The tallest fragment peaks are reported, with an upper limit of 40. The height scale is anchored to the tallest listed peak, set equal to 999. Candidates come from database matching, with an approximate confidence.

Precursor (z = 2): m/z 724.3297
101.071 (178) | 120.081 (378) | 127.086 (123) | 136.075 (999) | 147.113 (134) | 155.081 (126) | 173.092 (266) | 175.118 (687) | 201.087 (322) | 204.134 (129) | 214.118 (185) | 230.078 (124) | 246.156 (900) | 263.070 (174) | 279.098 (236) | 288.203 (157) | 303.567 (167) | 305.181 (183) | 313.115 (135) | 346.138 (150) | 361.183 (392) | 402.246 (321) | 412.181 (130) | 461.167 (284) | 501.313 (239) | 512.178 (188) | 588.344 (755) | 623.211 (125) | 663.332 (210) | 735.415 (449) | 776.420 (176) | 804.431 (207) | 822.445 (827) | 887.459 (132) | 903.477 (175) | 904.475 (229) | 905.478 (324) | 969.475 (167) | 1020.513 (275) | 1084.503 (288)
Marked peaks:
120.081 → F immonium
136.075 → Y immonium
173.092 → a2
175.118 → y1
201.087 → b2
214.118 → internal VN
263.070 → internal DM[Oxidation]
279.098 → internal YD
288.203 → y2
346.138 → b3-H2O
402.246 → y3
461.167 → b4-H2O
501.313 → y4
588.344 → y5
735.415 → y6
804.431 → y7-H2O
822.445 → y7
905.478 → y8-CH4SO
969.475 → y8
1020.513 → y9-CH4SO
1084.503 → y9
Sequence: EAYDM[Oxidation]SFSVNLR [99%]
Elemental formula: C62H94N16O22S
Calculated monoisotopic mass: 1446.6449 Da
Error: -0.1 ppm
Explained intensity: 66%
Bond coverage: 10 of 11
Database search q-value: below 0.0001
Protein match: L-xylulose reductase (DCXR, Q1JP75)
Protein's organism: Bos taurus
Observed mass: 1446.645 Da

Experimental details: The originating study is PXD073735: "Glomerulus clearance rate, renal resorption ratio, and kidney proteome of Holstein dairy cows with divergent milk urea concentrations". Sample origin: Bos taurus. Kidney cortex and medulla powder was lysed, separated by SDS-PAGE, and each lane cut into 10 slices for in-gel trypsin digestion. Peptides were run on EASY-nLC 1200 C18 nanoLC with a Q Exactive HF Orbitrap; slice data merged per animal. The sample: strain: German Holstein; material: kidney cortex and medulla; medium: total mixed ration, 15% crude protein. Digestion: trypsin. Instrument | Q Exactive HF.